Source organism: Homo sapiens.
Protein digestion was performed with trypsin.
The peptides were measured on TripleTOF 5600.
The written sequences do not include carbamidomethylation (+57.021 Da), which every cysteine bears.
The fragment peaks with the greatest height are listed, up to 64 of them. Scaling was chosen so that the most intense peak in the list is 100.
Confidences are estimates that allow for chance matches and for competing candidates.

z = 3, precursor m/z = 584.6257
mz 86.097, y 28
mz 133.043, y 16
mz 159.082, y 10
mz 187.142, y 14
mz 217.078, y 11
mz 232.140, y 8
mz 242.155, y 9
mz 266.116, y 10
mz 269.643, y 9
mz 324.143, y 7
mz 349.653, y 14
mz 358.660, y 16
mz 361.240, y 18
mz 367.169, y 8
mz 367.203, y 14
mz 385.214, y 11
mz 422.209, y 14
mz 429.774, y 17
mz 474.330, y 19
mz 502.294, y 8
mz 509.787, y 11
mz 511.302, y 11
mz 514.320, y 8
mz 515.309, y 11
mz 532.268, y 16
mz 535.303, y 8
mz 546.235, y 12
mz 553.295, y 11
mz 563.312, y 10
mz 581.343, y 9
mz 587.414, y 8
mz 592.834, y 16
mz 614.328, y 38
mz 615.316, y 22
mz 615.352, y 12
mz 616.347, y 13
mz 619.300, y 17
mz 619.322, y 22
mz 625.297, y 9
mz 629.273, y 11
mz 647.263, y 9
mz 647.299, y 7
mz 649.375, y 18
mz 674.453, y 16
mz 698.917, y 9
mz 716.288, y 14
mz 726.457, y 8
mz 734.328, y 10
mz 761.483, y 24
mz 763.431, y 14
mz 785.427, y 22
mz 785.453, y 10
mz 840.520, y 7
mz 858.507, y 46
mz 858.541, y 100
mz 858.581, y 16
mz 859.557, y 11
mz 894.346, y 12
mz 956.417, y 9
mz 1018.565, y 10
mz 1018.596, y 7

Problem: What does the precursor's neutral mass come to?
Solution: 1750.855 Da. Working: subtract the proton mass 1.00728 from the m/z, then multiply by 3.

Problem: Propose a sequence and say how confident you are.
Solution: LQGSCTSCPSSIITLK, probability 99%

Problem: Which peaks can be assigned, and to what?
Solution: y3 +TLK 361.240, y4 +I 474.330, y5 +I 587.414, y6 +S 674.453, y7 +S 761.483, y8 +P 858.541, y8 2+ 429.774, y9 +C 1018.565, y9 2+ 509.787, y10 2+ +S 553.295, b5 546.235, b7 +TS 734.328, b8 +C 894.346, y8-H2O 840.520, b6-H2O 629.273, imm. L/I 86.097, imm. C(cam) 133.043

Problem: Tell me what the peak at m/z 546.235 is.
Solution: The ion observed at m/z 546.235 is b5. It represents the first 5 residues (LQGSC), charge 1+.

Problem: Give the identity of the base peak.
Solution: The signal at m/z 858.541 corresponds to y8, namely the last 8 residues (PSSIITLK), charge 1+.

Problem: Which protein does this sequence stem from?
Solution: NFU1 iron-sulfur cluster scaffold homolog, mitochondrial (NFU1, Q9UMS0), residues 206 to 221.

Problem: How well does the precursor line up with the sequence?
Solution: The theoretical m/z is 584.6271, which gives an error of -2.3 ppm.